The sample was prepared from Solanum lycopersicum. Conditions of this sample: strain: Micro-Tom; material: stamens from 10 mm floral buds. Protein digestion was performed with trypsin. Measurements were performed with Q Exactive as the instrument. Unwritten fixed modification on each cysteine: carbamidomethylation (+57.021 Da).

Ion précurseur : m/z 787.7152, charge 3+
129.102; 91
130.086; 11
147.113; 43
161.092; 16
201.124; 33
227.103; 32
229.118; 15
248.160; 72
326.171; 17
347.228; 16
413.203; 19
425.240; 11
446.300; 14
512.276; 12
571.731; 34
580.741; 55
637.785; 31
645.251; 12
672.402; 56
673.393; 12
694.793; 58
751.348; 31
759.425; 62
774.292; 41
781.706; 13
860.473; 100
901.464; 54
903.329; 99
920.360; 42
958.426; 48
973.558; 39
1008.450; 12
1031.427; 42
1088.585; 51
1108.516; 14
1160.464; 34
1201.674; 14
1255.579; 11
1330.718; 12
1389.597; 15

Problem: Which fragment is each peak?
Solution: y_1 147.113; y_2 248.160; y_3 347.228; y_4 446.300; y_6 672.402; y_7 759.425; y_8 860.473; y_9 973.558; y_10 1088.585; y_11 1201.674; y_12 1330.718; b_5 645.251; b_6 774.292; b_7 903.329; b_8 1031.427; b_9 1160.464; b_9 2+ 580.741; b_11 2+ 694.793; b_12 2+ 751.348; b_16 2+ 958.426; y_1-H2O 129.102; y_1-NH3 130.086; b_9-H2O 2+ 571.731; precursor-H2O 3+ 781.706; int VT 201.124; int PE 227.103; int LD 229.118; int PEV 326.171; int SPEV 413.203; int PEVV 425.240

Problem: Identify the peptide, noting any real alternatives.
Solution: (+42.01)-SDDEREEKELDLTSPEVVTK
Match confidence: 0.99

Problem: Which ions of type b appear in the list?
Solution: b5, b6, b7, b8, b9, b11, b12 and b16.

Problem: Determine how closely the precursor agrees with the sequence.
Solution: Error in ppm: +0.3 (calculated m/z 787.7150).